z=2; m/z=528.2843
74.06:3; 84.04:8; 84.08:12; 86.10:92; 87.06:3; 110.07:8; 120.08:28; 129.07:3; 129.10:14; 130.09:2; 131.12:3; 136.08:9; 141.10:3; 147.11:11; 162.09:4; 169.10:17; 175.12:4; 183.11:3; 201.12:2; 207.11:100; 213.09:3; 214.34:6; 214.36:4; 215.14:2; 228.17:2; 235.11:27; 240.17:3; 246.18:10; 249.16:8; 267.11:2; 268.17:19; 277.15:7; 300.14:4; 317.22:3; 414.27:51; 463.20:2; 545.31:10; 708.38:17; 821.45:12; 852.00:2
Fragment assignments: {"y1+ +K": 147.11, "y2+ +V": 246.18, "y3+ +A": 317.22, "y4+ +P": 414.27, "y5+ +M": 545.31, "y6+ +Y": 708.38, "y7+ +I": 821.45, "b2+ +SF": 235.11, "y1-H2O+": 129.10, "y1-NH3+": 130.09, "a2+": 207.11, "internal-PA-CO": 141.10, "internal-PA": 169.10, "internal-IY-CO": 249.16, "internal-PAV": 268.17, "internal-IY": 277.15, "internal-MPA": 300.14, "internal-YMPA": 463.20, "immonium K-NH3": 84.08, "immonium L/I": 86.10, "immonium F": 120.08, "immonium Y": 136.08}
ID: SFIYMPAVK, near certain, 99%
PTMs: none; Molecular formula: C51H78N10O12S; Calculated mass: 1054.5521 Da; Mass error: +1.8 ppm; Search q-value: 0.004; From protein: Alpha-2-macroglobulin (DPMN_107739, A0A9D4K7I7); Organism: Dreissena polymorpha; Neutral mass: 1054.554 Da; Order taken from the database: S1-F2

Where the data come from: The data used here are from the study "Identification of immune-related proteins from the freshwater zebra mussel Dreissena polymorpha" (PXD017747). Organism(s): Dreissena polymorpha. Enzyme: trypsin. Instrument | Q Exactive HF.